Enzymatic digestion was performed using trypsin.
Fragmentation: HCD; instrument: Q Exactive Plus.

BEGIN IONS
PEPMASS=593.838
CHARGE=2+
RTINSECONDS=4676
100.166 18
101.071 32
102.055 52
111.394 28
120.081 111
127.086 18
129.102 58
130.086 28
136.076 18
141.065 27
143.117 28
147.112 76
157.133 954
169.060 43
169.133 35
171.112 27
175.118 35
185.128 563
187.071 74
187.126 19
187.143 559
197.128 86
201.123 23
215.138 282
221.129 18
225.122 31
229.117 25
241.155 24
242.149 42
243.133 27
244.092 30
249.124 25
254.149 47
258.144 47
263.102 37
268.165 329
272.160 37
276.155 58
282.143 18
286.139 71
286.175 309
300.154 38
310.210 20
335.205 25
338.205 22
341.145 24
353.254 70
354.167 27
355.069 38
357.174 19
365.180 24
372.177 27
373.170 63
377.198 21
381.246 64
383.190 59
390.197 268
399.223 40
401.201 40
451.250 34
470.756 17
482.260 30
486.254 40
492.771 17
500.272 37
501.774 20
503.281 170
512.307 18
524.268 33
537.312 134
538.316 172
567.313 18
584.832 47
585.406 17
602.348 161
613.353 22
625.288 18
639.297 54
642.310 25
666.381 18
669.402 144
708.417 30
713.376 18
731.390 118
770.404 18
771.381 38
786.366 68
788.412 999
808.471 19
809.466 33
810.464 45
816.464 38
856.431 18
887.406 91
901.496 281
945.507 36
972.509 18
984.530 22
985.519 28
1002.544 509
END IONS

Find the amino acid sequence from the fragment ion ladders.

Precursor at m/z 593.838 and 2+, hence neutral mass 1185.661 Da.

y series, reading in from the C-terminus, initial value water plus a proton (19.018):
y1 147.112: +128.094 = K
y2 276.155: +129.043 = E
y3 390.197: +114.042 = N
y4 503.281: +113.084 = L/I
y5 602.348: +99.067 = V
y6 731.390: +129.042 = E
y7 788.412: +57.022 = G
y8 901.496: +113.084 = L/I
y9 1002.544: +101.048 = T
Subtract the last y ion from the whole peptide (MH+): 184.12 = a gap consistent with A + L/I

b series, reading in from the N-terminus, initial value a proton (1.007):
b2 185.128: +184.121 = a gap consistent with A + L/I
b3 286.175: +101.047 = T

Putting the steps together: <184.121>TLGEVLNEK. This is not a full sequence. L = Leu or Ile.

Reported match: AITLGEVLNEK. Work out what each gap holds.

AI weighs 184.121, for the gap of 184.121.
Its calculated mass is 1185.661 Da, and the precursor gives 1185.661.

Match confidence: confident, 99%
Peak labels: y1 147.112, y2 276.155, y3 390.197, y4 503.281, y5 602.348, y6 731.390, y7 788.412, y8 901.496, y8^2+ 451.250, y9 1002.544, y9^2+ 501.774, b2 185.128, b3 286.175, y1-H2O 129.102, y1-NH3 130.086, y2-H2O 258.144, y3-NH3 373.170, y4-NH3 486.254, y6-H2O 713.376, y7-H2O 770.404, y7-NH3 771.381, y9-H2O 984.530, y9-NH3 985.519, y9-H2O^2+ 492.771, b3-H2O 268.165, b4-H2O 381.246, b6-H2O 567.313, b7-H2O 666.381, a2 157.133, precursor-H2O^2+ 584.832, LG-CO internal 143.117, LG internal 171.112, IT-CO internal 187.143, IT-H2O internal 197.128, EV-CO internal 201.123, IT internal 215.138, EV internal 229.117, NE internal 244.092, TLG-H2O internal 254.149, TLG internal 272.160, GEV internal 286.139, LNE internal 357.174, LGEV internal 399.223, E immonium 102.055
Likely co-fragmented peptide: EGITFDFTEK [z=2] - b2 187.071, b3 300.154, b4 401.201, y4 524.268, y5 639.297, y6 786.366, y7 887.406